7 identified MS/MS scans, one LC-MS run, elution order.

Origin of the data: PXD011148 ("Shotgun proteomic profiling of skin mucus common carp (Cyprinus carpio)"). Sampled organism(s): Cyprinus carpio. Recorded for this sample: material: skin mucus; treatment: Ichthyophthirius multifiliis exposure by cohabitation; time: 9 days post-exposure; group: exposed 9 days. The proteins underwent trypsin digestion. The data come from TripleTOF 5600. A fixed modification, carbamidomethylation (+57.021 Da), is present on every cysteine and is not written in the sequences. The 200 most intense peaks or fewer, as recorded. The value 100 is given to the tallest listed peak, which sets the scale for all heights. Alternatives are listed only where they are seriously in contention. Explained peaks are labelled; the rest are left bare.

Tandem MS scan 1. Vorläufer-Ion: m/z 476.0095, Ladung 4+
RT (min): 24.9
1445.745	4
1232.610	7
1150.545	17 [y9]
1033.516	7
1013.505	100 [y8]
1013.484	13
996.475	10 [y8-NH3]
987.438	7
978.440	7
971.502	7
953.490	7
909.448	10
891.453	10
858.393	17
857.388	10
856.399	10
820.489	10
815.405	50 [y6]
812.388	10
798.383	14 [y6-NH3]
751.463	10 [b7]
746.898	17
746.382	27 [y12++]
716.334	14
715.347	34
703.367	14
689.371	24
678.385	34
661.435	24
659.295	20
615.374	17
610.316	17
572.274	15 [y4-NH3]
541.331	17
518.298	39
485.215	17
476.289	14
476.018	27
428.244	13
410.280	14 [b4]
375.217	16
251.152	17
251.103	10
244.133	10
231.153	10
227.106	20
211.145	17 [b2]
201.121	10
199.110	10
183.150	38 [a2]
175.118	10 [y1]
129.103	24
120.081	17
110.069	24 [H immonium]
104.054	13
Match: PLAKDLLHPTPEEERR, probability 0.90
Bond coverage: 6 of 15
Protein's organism: Cyprinus carpio
Order taken from the database: P1-L2, A3-K4, D5-L7, P9-T10, P11-R15

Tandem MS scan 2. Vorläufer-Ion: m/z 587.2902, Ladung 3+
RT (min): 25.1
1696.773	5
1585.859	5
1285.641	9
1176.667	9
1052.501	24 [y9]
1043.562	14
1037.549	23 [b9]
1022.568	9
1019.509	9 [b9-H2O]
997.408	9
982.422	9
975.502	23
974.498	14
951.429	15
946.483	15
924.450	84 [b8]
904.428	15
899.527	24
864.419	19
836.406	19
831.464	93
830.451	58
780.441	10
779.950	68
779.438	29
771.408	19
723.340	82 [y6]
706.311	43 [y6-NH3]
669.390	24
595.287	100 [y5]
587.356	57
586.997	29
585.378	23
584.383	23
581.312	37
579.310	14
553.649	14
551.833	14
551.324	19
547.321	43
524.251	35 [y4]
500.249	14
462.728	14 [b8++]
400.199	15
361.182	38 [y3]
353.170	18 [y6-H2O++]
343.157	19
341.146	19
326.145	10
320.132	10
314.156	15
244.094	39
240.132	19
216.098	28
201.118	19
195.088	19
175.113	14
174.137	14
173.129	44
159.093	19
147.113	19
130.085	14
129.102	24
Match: KHEAIETDIQAYGER, probability 0.90
Bond coverage: 6 of 14
Order taken from the database: K1-E6, T7-D8, G13-R15

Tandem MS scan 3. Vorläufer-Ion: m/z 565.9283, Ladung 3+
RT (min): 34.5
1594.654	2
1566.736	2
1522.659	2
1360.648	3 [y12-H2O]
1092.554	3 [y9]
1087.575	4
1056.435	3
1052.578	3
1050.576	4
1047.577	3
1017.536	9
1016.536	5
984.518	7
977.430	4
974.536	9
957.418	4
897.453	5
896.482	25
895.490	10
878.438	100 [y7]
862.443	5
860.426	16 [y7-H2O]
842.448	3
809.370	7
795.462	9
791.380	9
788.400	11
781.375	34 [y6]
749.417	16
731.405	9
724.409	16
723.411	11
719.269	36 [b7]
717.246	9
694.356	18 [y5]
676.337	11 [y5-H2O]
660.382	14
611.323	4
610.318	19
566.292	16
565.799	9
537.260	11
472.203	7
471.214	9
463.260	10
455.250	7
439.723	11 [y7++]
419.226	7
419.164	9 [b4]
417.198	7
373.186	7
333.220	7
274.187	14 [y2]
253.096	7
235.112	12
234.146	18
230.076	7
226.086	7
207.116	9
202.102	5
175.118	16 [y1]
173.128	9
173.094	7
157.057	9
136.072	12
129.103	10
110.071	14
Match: MDATANDVPSQYEVR, probability 0.99
Bond coverage: 8 of 14
Order taken from the database: M1-T4, A5-N6, Q11-E13

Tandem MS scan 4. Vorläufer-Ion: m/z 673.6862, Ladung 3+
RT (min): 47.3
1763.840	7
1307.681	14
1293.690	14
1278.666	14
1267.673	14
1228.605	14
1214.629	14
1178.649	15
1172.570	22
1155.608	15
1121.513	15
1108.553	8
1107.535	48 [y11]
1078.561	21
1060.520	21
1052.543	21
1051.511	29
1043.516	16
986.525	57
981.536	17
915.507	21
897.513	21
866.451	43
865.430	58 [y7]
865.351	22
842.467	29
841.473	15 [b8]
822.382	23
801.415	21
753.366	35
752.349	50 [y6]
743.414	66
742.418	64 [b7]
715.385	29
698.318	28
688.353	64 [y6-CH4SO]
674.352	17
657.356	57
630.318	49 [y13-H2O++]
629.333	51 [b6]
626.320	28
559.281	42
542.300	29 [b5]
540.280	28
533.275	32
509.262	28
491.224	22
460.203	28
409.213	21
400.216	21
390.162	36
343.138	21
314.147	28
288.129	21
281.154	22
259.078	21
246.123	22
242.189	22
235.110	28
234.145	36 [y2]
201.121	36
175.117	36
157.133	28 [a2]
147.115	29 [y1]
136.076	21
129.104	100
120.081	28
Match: AIKNDSIVAGGGAIEM[Oxidation]ELSK, probability 0.90
Bond coverage: 9 of 19
Order taken from the database: A1-D5, G10-A13, E15-L18

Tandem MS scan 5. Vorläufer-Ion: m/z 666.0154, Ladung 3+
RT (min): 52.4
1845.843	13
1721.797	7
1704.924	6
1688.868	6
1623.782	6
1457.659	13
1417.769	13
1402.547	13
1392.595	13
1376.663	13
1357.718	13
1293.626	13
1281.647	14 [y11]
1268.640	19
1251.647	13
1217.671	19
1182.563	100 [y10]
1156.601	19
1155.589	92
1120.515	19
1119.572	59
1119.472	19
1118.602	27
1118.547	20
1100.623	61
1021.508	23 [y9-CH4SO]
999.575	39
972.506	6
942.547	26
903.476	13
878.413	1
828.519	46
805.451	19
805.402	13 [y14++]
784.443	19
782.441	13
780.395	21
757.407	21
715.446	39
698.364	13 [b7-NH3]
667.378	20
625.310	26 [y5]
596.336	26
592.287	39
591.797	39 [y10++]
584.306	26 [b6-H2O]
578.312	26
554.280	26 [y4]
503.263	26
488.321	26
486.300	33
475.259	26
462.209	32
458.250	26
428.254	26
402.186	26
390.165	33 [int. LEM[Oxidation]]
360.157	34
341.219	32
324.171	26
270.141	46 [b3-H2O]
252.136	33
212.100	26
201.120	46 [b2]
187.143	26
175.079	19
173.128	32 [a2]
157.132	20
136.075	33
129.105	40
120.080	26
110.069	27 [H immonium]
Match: ISSVQSIVPALEM[Oxidation]ANQHR, probability 0.90
Bond coverage: 6 of 17
Order taken from the database: I1-S2, S3-V4, Q5-I7, P9-M13, N15-R18

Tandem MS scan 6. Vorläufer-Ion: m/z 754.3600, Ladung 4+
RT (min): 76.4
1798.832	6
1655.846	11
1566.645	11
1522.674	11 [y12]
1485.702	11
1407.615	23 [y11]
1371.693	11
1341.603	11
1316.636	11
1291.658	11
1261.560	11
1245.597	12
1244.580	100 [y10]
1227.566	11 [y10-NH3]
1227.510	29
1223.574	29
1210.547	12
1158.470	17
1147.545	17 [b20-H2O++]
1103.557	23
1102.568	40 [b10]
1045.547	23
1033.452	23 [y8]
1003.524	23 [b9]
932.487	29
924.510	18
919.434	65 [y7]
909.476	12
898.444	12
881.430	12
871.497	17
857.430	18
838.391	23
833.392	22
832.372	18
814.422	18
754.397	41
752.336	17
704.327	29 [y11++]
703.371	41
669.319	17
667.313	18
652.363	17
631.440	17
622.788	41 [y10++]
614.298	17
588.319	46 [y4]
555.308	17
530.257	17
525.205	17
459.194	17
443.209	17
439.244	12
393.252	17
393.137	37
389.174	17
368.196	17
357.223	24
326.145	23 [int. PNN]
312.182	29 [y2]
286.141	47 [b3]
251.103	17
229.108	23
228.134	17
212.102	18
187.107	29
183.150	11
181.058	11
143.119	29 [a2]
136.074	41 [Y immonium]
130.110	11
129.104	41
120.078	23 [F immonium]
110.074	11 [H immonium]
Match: GLDVEDVKFVINYDYPNNSEDYIHR, probability 0.90
Bond coverage: 10 of 24
Protein's organism: Cyprinus carpio
Order taken from the database: G1-D3, V4-F9, I11-Y13, P16-N17, S19-D21, Y22-I23, H24-R25

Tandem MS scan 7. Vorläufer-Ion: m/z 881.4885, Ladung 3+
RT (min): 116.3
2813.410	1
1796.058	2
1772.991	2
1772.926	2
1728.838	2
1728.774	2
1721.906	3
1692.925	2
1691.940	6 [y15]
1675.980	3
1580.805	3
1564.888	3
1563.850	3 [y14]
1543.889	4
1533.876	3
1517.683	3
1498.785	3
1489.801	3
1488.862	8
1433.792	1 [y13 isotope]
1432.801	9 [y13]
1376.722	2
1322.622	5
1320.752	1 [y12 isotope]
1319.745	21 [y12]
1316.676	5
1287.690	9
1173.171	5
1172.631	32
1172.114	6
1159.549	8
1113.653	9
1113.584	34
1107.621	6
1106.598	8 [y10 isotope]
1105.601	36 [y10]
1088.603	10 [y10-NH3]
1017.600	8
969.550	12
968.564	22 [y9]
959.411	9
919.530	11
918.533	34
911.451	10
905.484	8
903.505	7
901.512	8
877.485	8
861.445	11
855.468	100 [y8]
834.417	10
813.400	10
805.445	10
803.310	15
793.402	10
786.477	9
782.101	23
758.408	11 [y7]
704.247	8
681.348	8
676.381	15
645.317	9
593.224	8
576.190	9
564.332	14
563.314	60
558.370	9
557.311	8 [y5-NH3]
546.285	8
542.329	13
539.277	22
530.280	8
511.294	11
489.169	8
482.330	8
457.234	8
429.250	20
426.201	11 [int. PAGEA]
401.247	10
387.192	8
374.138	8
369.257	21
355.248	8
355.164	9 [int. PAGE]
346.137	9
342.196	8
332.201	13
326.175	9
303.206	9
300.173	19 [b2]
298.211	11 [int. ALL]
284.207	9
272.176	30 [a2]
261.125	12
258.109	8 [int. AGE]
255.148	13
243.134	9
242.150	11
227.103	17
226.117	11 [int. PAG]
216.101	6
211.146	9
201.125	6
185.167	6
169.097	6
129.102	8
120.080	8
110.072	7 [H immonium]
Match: WLPAGEALLQMITIHLPSPVTAQR, probability 0.90
Bond coverage: 9 of 23
Order taken from the database: W1-L2, P3-L9, T13-I14, S18-R24